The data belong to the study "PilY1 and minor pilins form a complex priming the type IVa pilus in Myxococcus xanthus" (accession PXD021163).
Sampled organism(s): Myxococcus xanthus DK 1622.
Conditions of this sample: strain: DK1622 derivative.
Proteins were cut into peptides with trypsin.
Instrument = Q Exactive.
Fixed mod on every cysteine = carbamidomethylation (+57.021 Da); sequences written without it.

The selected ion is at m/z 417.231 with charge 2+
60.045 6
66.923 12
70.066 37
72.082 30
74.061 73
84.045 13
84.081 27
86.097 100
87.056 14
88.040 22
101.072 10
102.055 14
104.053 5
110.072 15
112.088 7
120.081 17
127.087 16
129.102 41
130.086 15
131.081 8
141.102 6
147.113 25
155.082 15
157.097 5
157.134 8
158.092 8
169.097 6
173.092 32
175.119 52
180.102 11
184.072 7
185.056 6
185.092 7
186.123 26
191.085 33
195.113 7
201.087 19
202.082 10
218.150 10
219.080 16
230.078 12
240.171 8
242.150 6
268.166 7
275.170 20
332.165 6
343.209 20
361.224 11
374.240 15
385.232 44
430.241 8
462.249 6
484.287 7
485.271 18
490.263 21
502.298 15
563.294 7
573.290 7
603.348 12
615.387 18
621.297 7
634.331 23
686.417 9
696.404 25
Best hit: M(+15.99)AIQVGAK, high
Modified residues: oxidation on M1; Molecular formula: C35H64N10O11S; Explained intensity: 44%; Backbone bonds with an ion: 7 of 7; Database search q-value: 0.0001; Protein match: Alanine dehydrogenase (ald, Q1D4V2); Position in protein: 141-148; Protein's organism: Myxococcus xanthus; Neutral mass: 832.447 Da
Fragment annotation:
m/z 147.11: y1
m/z 218.15: y2
m/z 275.17: y3
m/z 374.24: y4
m/z 502.30: y5
m/z 615.39: y6
m/z 686.42: y7
m/z 219.08: b2
m/z 332.17: b3
m/z 129.10: y1-H2O
m/z 130.09: y1-NH3
m/z 485.27: y5-NH3
m/z 155.08: b2-CH4SO
m/z 268.17: b3-CH4SO
m/z 191.09: a2
m/z 385.23: precursor-CH4SO++
m/z 72.08: immonium V
m/z 84.05: immonium Q-NH3
m/z 84.08: immonium K-NH3
m/z 86.10: immonium L/I
m/z 101.07: immonium Q
m/z 104.05: immonium M